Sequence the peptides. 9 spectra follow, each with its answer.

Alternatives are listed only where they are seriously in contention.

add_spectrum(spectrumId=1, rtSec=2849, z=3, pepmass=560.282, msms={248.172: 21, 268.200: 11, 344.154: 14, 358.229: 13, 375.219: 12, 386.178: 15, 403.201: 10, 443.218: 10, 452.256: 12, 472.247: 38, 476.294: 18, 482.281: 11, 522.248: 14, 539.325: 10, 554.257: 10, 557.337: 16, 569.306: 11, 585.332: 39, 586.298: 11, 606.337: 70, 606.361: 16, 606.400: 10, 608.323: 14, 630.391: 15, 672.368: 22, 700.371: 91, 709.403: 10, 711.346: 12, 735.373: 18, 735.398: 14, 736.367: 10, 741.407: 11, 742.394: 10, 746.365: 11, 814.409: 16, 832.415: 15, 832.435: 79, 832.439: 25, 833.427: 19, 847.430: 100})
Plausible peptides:
1. KLDDIDFPEGPFGTK (prob. 90%)
Fragment matches:
y4: 452.256
y6: 606.337
y7: 735.373
y8: 832.435
b4: 472.247
b5: 585.332
b7: 847.430
a5: 557.337
int. PFGT: 403.201

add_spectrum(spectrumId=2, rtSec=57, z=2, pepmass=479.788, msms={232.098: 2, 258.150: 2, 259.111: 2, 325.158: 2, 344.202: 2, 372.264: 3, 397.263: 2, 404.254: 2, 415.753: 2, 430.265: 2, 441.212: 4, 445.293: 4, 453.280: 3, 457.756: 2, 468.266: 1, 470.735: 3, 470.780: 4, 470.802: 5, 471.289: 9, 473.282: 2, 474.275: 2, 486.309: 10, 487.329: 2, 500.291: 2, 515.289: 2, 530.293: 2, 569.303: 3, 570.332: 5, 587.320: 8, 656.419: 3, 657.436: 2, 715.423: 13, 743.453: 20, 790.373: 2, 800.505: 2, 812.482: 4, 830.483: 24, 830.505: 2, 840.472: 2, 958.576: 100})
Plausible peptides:
1. KSSGIGGKPK (prob. 99%)
Fragment matches:
y3: 372.264
y5: 486.309
y7: 656.419
y8: 743.453
y9: 830.483
y9²⁺: 415.753
b5: 473.282
b6: 530.293
b7: 587.320
b8: 715.423
b9: 812.482
b7-H2O: 569.303
parent-H2O²⁺: 470.780
parent: 958.576
int. SGI: 258.150

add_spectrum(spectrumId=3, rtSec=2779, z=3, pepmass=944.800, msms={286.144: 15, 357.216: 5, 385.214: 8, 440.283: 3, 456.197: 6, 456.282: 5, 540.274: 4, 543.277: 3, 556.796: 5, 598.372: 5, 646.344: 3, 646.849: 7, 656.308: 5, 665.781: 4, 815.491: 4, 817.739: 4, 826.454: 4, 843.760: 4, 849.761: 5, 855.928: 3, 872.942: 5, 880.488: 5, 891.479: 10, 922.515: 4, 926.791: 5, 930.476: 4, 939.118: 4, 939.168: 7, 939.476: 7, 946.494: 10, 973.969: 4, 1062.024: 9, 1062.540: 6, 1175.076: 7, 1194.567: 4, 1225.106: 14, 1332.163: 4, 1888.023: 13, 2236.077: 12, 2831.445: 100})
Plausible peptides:
1. GIDVVLNDESNRETPAIVC[Carbamidomethyl]FGDKQR (prob. 90%)
Fragment matches:
y16²⁺: 939.476
y19: 2236.077
y20²⁺: 1175.076
b3: 286.144
b4: 385.214
b8: 826.454
b16²⁺: 855.928
y16-H2O²⁺: 930.476
a4: 357.216

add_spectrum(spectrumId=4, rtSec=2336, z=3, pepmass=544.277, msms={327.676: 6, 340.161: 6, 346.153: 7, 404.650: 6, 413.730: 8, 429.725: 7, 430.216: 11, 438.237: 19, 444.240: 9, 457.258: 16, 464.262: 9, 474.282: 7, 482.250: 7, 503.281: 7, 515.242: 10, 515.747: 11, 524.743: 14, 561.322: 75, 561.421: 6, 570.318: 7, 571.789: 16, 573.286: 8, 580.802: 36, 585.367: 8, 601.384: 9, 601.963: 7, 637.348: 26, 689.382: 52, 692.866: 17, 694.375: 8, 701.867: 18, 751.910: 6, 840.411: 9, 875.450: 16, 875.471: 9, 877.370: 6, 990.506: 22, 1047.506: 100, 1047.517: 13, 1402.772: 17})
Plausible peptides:
1. EVELLGDWQSGGRGK (prob. 99%)
Fragment matches:
y5: 474.282
y6: 561.322
y7: 689.382
y8: 875.450
y8²⁺: 438.237
y9: 990.506
y10: 1047.506
y11²⁺: 580.802
y12²⁺: 637.348
y13²⁺: 701.867
y5-NH3: 457.258
y8-NH3²⁺: 429.725
y10-H2O²⁺: 515.242
y10-NH3²⁺: 515.747
y11-H2O²⁺: 571.789
y13-H2O²⁺: 692.866
b3-H2O: 340.161

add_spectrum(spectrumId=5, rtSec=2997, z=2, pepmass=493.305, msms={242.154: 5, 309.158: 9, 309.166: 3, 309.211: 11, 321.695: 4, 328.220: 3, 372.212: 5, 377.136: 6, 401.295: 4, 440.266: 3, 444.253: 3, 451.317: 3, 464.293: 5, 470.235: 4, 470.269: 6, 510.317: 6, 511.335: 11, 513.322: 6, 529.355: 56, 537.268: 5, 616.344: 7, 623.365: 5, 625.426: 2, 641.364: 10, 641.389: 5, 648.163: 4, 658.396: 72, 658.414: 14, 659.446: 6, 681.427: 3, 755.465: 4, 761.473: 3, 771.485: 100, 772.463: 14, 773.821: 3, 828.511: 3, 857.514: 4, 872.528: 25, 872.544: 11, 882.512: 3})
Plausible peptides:
1. LTLEQILR (prob. 99%)
Fragment matches:
y3: 401.295
y4: 529.355
y5: 658.396
y6: 771.485
y7: 872.528
b3: 328.220
y5-NH3: 641.364
int. QI: 242.154

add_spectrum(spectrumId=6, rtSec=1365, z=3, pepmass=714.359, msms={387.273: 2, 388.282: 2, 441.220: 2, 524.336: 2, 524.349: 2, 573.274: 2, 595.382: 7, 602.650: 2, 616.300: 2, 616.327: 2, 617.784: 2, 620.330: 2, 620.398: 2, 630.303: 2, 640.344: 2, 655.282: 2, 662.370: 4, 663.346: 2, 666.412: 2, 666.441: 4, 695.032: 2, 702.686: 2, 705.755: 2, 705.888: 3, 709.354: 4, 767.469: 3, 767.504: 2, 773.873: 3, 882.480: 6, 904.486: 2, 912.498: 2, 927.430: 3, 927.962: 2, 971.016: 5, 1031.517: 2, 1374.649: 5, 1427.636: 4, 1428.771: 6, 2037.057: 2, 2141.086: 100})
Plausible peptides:
1. NSDSVRDKEEVDTAAHVIR (prob. 90%)
Fragment matches:
y3: 387.273
y4: 524.336
y5: 595.382
y6: 666.412
y7: 767.469
y8: 882.480
y11²⁺: 620.330
b11²⁺: 630.303
b12: 1374.649
b14²⁺: 773.873
b17²⁺: 927.430
y16-NH3²⁺: 904.486
parent: 2141.086

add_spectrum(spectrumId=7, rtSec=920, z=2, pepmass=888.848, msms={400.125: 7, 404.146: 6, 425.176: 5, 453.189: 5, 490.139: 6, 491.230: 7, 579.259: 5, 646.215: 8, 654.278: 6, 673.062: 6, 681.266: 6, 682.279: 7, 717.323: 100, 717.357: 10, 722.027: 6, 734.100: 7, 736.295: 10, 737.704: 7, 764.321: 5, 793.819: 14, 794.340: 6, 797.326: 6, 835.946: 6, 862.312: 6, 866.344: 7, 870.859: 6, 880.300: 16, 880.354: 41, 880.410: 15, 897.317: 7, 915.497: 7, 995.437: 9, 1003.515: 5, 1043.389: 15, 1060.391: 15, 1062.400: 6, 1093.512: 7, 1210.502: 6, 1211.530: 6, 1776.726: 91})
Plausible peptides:
1. SSDYNNTDYPEDNSR (prob. 90%)
Fragment matches:
y4: 491.230
y6: 717.323
y10: 1210.502
b8: 897.317
b9: 1060.391
b8-NH3: 880.300
parent-NH3²⁺: 880.354

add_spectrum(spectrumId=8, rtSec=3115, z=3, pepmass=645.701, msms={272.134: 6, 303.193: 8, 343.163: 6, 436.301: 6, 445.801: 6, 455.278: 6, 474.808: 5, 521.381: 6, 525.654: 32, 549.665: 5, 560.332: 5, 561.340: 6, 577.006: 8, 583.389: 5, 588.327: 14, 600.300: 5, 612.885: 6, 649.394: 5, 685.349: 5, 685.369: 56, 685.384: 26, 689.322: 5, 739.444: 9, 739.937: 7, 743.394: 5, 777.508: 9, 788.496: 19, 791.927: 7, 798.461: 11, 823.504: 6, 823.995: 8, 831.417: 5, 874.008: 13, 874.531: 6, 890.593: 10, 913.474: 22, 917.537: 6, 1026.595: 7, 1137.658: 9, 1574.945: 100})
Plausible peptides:
1. TSTAPPLKLIDLPGLDQR (prob. 90%)
Fragment matches:
y5: 588.327
y6: 685.369
y7: 798.461
y8: 913.474
y13²⁺: 739.444
y14: 1574.945
y15²⁺: 823.504
y16²⁺: 874.008
y17²⁺: 917.537
b9²⁺: 455.278
b11: 1137.658
b4-H2O: 343.163
b11-H2O²⁺: 560.332

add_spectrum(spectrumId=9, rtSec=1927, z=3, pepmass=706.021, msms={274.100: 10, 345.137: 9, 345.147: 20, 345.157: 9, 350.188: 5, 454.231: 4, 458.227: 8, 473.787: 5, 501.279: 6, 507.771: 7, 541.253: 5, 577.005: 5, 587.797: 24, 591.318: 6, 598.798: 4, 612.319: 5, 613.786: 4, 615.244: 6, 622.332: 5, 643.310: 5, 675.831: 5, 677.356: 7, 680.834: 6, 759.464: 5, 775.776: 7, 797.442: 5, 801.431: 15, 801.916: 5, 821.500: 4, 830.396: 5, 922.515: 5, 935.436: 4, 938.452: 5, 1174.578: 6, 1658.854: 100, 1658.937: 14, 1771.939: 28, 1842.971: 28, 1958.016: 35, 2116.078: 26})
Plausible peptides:
1. SADALGIQSVHVVSC[Carbamidomethyl]DSSKR (prob. 90%)
Fragment matches:
y8: 938.452
y10: 1174.578
y10²⁺: 587.797
y12²⁺: 680.834
y14²⁺: 801.431
y15: 1658.854
y16: 1771.939
y17: 1842.971
y18: 1958.016
b3: 274.100
b4: 345.137
b5: 458.227
parent: 2116.078

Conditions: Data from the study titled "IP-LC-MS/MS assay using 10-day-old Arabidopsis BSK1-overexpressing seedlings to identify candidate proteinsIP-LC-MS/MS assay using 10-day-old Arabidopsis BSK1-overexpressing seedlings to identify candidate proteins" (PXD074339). Biological source: Arabidopsis thaliana. The sample: material: seedlings; time: 10 days; extract: anti-GFP immunoprecipitation. The digest was prepared with trypsin. Instrument: timsTOF Pro (fragmentation by CID).